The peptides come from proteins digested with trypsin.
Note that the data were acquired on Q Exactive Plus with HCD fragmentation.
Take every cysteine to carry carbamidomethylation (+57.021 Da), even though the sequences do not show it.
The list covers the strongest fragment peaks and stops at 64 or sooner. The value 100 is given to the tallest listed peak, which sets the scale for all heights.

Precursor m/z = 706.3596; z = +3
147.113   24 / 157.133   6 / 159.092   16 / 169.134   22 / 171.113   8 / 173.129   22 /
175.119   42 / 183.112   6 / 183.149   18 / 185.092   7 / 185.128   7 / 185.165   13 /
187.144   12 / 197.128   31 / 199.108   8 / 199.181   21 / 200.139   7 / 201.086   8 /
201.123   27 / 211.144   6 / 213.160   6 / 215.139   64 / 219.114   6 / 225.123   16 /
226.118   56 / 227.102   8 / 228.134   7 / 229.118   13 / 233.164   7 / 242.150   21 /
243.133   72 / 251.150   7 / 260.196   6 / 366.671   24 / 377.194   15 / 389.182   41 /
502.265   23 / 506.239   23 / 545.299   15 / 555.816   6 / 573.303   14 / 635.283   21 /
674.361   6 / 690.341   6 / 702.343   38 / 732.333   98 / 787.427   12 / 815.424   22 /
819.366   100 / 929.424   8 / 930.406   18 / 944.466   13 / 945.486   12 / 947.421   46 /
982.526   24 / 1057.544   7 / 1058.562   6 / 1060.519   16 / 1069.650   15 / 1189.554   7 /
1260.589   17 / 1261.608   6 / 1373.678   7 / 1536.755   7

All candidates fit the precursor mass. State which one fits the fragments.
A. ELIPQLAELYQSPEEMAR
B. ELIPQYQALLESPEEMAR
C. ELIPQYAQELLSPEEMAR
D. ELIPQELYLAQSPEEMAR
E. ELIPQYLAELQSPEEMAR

E; ELIPQYLAELQSPEEMAR. The number of matched b and y ions is 10 for A, 10 for B, 11 for C, 10 for D and 15 for E.

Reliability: confident, 99%
Fragment annotation: 157.133 is int(LA-CO); 175.119 is y1; 183.149 is int(IP-CO); 185.092 is int(SP); 185.128 is int(LA); 199.108 is int(PE-CO); 201.086 is int(AE); 211.144 is int(IP); 215.139 is a2; 225.123 is b2-H2O; 226.118 is int(PQ); 227.102 is int(PE); 242.150 is int(LQ); 243.133 is b2; 366.671 is y6^2; 377.194 is y3; 389.182 is int(PQY); 502.265 is int(IPQY); 506.239 is y4; 573.303 is int(PQYLA); 635.283 is y5; 702.343 is int(PQYLAE); 732.333 is y6; 819.366 is y7; 929.424 is y8-H2O; 930.406 is y8-NH3; 947.421 is y8; 1057.544 is b9; 1060.519 is y9; 1189.554 is y10; 1260.589 is y11; 1373.678 is y12; 1536.755 is y13